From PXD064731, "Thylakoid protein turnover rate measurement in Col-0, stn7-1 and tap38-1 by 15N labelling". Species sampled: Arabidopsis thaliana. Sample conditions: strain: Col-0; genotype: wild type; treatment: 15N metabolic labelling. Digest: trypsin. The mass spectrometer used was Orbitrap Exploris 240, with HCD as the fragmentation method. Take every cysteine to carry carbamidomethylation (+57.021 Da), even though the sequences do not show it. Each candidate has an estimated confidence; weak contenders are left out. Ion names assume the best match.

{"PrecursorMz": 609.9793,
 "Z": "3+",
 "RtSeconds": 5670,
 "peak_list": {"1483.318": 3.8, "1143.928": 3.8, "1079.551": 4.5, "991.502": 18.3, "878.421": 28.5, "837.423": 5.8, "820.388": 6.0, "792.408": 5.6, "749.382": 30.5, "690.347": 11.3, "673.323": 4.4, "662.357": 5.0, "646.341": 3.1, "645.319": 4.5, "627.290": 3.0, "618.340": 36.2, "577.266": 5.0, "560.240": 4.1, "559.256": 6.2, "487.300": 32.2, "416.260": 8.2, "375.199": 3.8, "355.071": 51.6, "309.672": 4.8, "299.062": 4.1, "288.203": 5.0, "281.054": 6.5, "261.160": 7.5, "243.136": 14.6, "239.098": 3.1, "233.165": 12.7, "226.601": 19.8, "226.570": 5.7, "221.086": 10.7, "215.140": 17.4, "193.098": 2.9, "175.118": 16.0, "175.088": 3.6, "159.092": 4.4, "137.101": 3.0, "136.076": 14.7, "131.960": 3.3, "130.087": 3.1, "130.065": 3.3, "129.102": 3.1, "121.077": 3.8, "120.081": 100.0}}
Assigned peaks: [(175.118, "y1"), (288.203, "y2"), (416.260, "y3"), (487.300, "y4"), (618.340, "y5"), (309.672, "y5 2+"), (749.382, "y6"), (375.199, "y6 2+"), (878.421, "y7"), (991.502, "y8"), (243.136, "b2"), (577.266, "b5"), (690.347, "b6"), (837.423, "b7"), (1079.551, "b9"), (559.256, "b5-H2O"), (560.240, "b5-NH3"), (673.323, "b6-NH3"), (820.388, "b7-NH3"), (215.140, "a2"), (233.165, "LF-CO internal"), (261.160, "LF internal"), (120.081, "imm. F"), (136.076, "imm. Y")]
Sequence: LEGYNLFLEMMAQIR
How sure: very strong, 99%
Modified residues: none
Formula: C82H130N20O23S2
Calculated mass: 1826.9059 Da
Matched intensity: 71%
Bond coverage: 11 of 14
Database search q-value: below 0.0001
Precursor neutral mass: 1826.916 Da